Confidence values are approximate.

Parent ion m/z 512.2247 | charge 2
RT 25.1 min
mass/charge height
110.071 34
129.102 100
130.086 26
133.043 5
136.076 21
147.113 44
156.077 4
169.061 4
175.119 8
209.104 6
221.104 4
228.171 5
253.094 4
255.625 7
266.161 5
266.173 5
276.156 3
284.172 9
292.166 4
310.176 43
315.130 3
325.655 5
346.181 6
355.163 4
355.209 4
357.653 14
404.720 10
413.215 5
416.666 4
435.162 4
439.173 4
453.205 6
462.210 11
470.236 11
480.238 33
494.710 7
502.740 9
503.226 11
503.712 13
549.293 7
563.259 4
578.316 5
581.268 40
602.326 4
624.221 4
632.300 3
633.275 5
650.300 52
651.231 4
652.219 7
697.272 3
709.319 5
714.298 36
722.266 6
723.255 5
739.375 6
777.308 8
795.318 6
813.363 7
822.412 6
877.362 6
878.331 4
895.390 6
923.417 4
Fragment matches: 129.102 [y_1-H2O] | 147.113 [y_1] | 110.071 [imm(H)] | 130.086 [y_1-NH3] | 503.712 [p-NH3^2+] | 284.172 [y_2] | 652.219 [b_6-NH3] | 549.293 [y_5] | 895.390 [y_8] | 722.266 [b_7-H2O] | 133.043 [imm(C(cam))] | 709.319 [y_6] | 266.161 [y_2-H2O] | 723.255 [b_7-NH3] | 651.231 [b_6-H2O] | 439.173 [b_8^2+] | 355.209 [y_3] | 169.061 [b_2-NH3] | 355.163 [y_6^2+] | 315.130 [b_3]
Interpretation: QGEC[+57.0215]GHAHK - 0.99
Error: -0.4 ppm
Explained intensity: 40%
Cleavage: one end was not made by the enzyme
Order not shown by the fragments: G2-E3, G5-H6

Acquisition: Cleavage enzyme: trypsin. Acquisition details: instrument Orbitrap Exploris 480, fragmentation HCD.